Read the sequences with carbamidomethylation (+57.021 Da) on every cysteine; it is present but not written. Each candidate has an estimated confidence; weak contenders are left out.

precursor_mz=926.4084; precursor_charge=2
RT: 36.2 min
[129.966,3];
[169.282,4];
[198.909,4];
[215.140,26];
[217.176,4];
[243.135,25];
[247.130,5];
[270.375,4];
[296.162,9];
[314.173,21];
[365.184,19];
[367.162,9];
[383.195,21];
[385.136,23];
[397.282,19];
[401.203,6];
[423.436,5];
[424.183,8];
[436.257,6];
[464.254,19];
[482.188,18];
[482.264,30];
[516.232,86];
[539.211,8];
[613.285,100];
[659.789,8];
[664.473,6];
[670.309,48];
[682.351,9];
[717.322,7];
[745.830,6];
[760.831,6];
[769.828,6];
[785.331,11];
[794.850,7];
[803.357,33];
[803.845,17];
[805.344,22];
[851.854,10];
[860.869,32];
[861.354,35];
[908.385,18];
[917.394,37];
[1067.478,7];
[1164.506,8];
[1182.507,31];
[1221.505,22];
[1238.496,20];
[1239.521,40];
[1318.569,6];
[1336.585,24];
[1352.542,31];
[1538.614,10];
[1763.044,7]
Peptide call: ELASVNGHSGDDGPPGDDL, probability 99%
Calculated monoisotopic mass: 1850.7919 Da | Mass error: +5.6 ppm | Source protein: Pre-mRNA-processing factor 39 (PRPF39, Q86UA1) | Taxon: Homo sapiens | Measured neutral mass: 1850.802 Da
Explained peaks: 613.285 (y6) | 516.232 (y5) | 670.309 (y7) | 1239.521 (b13) | 917.394 (parent-H2O++) | 803.357 (b17++) | 860.869 (b18++) | 1352.542 (y14) | 1182.507 (b12) | 482.264 (b5-H2O) | 215.140 (a2) | 243.135 (b2) | 1336.585 (b14) | 385.136 (int(DDGP)) | 805.344 (y17++) | 1221.505 (b13-H2O) | 383.195 (b4-H2O) | 314.173 (b3) | 1238.496 (y13) | 482.188 (int(PPGDD)) | 785.331 (y8) | 851.854 (b18-H2O++) | 296.162 (b3-H2O) | 367.162 (int(DGPP)) | 1164.506 (b12-H2O) | 659.789 (b14-H2O++) | 717.322 (b15++) | 1067.478 (b11) | 1318.569 (b14-H2O) | 760.831 (y16-H2O++) | 745.830 (b16++) | 769.828 (y16++) | 401.203 (b4) | 247.130 (y2)

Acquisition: organism=Homo sapiens. Fragmentation | HCD.